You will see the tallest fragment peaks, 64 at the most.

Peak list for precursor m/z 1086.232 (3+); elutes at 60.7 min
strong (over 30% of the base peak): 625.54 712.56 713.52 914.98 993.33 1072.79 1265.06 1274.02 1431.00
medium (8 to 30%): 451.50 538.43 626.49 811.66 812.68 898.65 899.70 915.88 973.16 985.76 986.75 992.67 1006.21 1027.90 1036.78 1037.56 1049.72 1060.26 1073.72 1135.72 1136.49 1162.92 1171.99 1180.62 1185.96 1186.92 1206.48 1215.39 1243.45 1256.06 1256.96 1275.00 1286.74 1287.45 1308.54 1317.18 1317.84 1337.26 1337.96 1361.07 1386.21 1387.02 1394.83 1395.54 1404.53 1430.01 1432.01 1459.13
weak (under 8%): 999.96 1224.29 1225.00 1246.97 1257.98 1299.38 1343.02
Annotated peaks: y1 = 451.50; y2 = 538.43; y3 = 625.54; y3 iso1 = 626.49; y4 = 712.56; y4 iso1 = 713.52; y5 = 811.66; y5 iso1 = 812.68; y6 = 898.65; y6 iso1 = 899.70; y16^2 = 914.98; y7 = 985.76; y7 iso1 = 986.75; b21-H2O^2 = 1027.90; b21^2 = 1036.78; y8 = 1072.79; y8 iso1 = 1073.72; y21^2 or y9 = 1185.96; b14 = 1430.01
Top hit: IEVQDTSGGTTALRPSASTQALSSSVSSSK(tmtpro)
Certainty: 90%
Close rivals: none
Chemical formula: C128[13C]7H231N37[15N]2O53; Calculated mass: 3255.6755 Da; Matched intensity: 42%; Bond coverage: 10 of 29; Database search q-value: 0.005; Species: Homo sapiens

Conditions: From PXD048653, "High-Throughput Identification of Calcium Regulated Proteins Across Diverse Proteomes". Organism(s): Homo sapiens. Conditions of this sample: strain: HEK293T; material: cell lysate, soluble fraction after heating; treatment: thermal gradient 42-62 °C (PISA). Digestion of the proteins employed trypsin. Mass spectrometer: Orbitrap Eclipse. Fragmentation method: CID. The fragment scans are low resolution (about ±0.5 m/z).